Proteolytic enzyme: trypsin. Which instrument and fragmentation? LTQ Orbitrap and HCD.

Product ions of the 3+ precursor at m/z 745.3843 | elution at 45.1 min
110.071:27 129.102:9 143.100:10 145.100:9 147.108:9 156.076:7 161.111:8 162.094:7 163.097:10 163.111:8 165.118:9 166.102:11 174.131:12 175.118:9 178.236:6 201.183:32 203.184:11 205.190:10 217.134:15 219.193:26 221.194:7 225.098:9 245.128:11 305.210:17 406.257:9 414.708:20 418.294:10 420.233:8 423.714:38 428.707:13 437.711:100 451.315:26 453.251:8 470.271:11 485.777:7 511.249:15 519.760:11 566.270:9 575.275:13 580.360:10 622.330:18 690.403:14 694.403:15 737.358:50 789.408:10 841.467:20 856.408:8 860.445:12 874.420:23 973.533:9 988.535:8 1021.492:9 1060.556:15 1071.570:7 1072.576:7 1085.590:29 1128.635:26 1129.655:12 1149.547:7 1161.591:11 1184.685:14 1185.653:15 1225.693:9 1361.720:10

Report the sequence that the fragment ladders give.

The precursor at m/z 745.3843 with charge 3+ has a neutral mass of 2233.131 Da.

y-ion series, C-terminus onward, starting at 19.018 (water plus a proton):
y1 451.315: +432.297 = K(+304.21)
y2 580.360: +129.045 = E
y3 694.403: +114.043 = N
y4 841.467: +147.064 = F
y5 988.535: +147.068 = F
y6 1085.590: +97.055 = P
Step from the final y ion to the whole peptide (MH+): 1148.55 = an open gap

For the b series, read from the N-terminus and start from a proton (1.007):
b1 406.257: +405.250 = T with the terminal +304.21
b3 622.330: +216.073 = perhaps D + T, or E + S (order unknown)
b4 737.358: +115.028 = D
b5 874.420: +137.062 = H
b6 1021.492: +147.072 = F
b7 1149.547: +128.055 = Q

Putting the steps together: (itraq8)-T<216.073>DHFQPFFNEK(itraq8). This is not a full sequence.

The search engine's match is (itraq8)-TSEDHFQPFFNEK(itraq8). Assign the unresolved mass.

The gap of 216.073 is SE, calculated 216.075.
The peptide's calculated mass is 2233.127 Da.

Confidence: almost certain
Annotated peaks: 110.071 immonium H; 217.134 int(PF-CO); 245.128 int(PF); 305.210 whole tag; 406.257 b1; 428.707 b5-H2O^2+; 437.711 b5^2+; 451.315 y1; 511.249 b6^2+; 566.270 b7-H2O^2+; 575.275 b7^2+; 580.360 y2; 622.330 b3; 694.403 y3; 737.358 b4; 841.467 y4; 856.408 b5-H2O; 874.420 b5; 988.535 y5; 1021.492 b6; 1085.590 y6; 1149.547 b7